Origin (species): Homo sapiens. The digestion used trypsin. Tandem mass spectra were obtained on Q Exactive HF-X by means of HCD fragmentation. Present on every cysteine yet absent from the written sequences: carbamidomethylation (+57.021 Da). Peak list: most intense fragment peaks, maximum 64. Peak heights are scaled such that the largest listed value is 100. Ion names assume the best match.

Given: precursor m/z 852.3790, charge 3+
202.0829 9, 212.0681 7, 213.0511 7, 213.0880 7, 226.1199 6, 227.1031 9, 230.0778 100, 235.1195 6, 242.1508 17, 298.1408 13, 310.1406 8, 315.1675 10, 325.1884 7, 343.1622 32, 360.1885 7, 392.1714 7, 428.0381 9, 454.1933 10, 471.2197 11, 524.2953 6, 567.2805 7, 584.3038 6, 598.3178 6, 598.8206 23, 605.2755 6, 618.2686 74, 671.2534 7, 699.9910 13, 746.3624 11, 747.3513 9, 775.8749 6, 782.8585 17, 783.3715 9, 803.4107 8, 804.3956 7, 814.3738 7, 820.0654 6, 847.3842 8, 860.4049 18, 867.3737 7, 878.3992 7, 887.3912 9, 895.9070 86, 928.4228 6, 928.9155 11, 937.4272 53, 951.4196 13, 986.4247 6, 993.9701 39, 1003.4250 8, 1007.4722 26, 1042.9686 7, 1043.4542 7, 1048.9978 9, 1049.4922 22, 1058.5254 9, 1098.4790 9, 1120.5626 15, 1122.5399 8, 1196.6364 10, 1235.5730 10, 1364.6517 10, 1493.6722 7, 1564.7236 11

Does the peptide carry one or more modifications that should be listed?
Yes: phosphorylation on T6.

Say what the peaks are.
392.17  y3
618.27  y5
746.36  y6
860.40  y7
1007.47  y8
1120.56  y9
1235.57  y10
1364.65  y11
1493.67  y12
747.35  y12++
1564.72  y13
782.86  y13++
847.38  y14++
895.91  y15++
986.42  y16++
1042.97  y17++
230.08  b2
343.16  b3
471.22  b4
584.30  b5
887.39  y15-NH3++
937.43  y16-H3PO4++
993.97  y17-H3PO4++
1098.48  y18-NH3++
212.07  b2-H2O
213.05  b2-NH3
454.19  b4-NH3
567.28  b5-NH3
202.08  a2
315.17  a3
227.10  internal PE
242.15  internal IQ
298.14  internal PEA
671.25  internal PEAEED

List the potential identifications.
DNIQLT(ph)PEAEEDIFNKPECGR (0.99)

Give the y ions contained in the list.
y3, y5, y6, y7, y8, y9, y10, y11, y12, y13, y14, y15, y16 and y17.

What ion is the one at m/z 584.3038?
Peak m/z 584.3038 -> b5: the first 5 residues (DNIQL), charge 1+.

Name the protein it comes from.
Exonuclease 1 (EXO1, Q9UQ84), residues 819 to 839.

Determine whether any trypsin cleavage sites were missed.
There are none.